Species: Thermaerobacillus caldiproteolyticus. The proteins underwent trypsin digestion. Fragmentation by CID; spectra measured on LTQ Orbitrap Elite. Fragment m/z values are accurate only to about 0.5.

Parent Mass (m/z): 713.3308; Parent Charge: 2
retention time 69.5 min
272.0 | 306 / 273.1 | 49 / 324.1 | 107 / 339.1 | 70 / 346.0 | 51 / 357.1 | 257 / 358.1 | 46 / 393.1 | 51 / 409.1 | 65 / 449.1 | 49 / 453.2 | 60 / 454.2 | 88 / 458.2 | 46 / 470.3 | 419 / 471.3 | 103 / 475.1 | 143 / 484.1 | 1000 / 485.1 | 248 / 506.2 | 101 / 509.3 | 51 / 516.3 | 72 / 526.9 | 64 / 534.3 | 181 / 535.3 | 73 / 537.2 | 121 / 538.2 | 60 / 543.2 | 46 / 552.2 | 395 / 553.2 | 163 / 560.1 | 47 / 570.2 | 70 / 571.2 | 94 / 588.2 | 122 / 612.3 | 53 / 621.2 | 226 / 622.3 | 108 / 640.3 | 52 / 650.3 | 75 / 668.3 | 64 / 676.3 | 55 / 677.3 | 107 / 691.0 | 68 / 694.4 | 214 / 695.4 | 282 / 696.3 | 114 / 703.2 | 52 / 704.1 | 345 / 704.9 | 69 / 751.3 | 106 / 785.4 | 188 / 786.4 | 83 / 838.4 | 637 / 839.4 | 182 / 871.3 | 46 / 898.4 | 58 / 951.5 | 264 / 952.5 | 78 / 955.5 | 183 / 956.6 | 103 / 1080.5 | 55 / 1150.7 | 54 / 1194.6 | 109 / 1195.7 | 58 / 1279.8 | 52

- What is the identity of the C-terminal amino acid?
  That is lysine (K).

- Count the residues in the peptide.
  12 residues.

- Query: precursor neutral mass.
  First m/z − 1.00728, then × 2: 1424.647 Da.

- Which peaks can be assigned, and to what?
  346.0 = b3, 409.1 = y3, 458.2 = b4-NH3, 475.1 = b4, 537.2 = y4, 560.1 = a5, 570.2 = b5-H2O, 571.2 = b5-NH3, 588.2 = b5, 650.3 = y5, 704.1 = precursor-H2O 2+, 751.3 = y6, 838.4 = y7, 839.4 = y7 iso1, 871.3 = b8-H2O, 951.5 = y8, 952.5 = y8 iso1, 1080.5 = y9, 1194.6 = y10, 1195.7 = y10 iso1

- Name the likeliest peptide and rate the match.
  {"C(cam)ANEISTIQMMK": "99%"}

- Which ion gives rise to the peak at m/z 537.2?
  Identity of m/z 537.2: y4 - the last 4 residues (QMMK), charge 1+.

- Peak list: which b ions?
  b3, b4 and b5.

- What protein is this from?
  2-succinylbenzoate--CoA ligase (menE, A0A7W0BWW1), residues 113 to 124.